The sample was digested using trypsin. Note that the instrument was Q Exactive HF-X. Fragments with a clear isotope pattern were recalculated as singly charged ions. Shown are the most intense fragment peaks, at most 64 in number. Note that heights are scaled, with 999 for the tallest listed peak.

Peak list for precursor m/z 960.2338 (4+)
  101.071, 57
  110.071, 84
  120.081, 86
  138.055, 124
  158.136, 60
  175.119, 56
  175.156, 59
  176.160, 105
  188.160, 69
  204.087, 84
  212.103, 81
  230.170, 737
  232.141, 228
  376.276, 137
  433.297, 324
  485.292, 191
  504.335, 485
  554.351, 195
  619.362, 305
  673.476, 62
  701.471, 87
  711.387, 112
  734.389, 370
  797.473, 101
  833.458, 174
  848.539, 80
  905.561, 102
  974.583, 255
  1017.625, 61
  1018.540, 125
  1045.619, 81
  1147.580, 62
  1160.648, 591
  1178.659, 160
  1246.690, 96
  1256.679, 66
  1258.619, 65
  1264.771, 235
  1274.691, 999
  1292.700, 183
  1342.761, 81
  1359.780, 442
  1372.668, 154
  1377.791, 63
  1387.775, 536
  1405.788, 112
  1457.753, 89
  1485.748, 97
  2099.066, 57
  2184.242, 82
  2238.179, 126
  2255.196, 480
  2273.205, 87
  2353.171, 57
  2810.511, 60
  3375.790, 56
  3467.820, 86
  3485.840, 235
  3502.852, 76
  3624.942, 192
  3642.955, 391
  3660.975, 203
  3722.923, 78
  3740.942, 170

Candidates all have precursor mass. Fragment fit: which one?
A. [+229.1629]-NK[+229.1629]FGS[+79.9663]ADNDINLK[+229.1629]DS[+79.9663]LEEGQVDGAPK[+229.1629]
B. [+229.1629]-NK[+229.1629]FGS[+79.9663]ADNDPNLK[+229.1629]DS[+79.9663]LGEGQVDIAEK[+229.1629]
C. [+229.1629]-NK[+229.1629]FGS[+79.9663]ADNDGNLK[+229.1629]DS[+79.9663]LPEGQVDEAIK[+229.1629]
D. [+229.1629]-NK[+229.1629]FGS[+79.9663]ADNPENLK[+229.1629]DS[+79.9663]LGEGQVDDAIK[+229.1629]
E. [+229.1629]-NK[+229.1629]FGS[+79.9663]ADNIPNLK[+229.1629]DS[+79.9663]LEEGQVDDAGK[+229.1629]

It is E, [+229.1629]-NK[+229.1629]FGS[+79.9663]ADNIPNLK[+229.1629]DS[+79.9663]LEEGQVDDAGK[+229.1629].

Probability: 99%
Explained peaks:
- Q immonium, 101.07
- F immonium, 120.08
- internal PN, 212.10
- intact tag, 230.17
- y1+, 376.28
- y2+, 433.30
- y3+, 504.34
- y4+, 619.36
- a2+, 673.48
- b2+, 701.47
- y5+, 734.39
- internal PNLK[+229.1629]D, 797.47
- y6+, 833.46
- b3+, 848.54
- b4+, 905.56
- b5-H3PO4+, 974.58
- y8+, 1018.54
- b6-H3PO4+, 1045.62
- y9+, 1147.58
- b7-H3PO4+, 1160.65
- b7+, 1258.62
- b8-H3PO4+, 1274.69
- b8+, 1372.67
- b9-H3PO4+, 1387.78
- a9+, 1457.75
- b9+, 1485.75
- b14-H3PO4+, 2184.24
- y17-H3PO4+, 2255.20
- y17+, 2353.17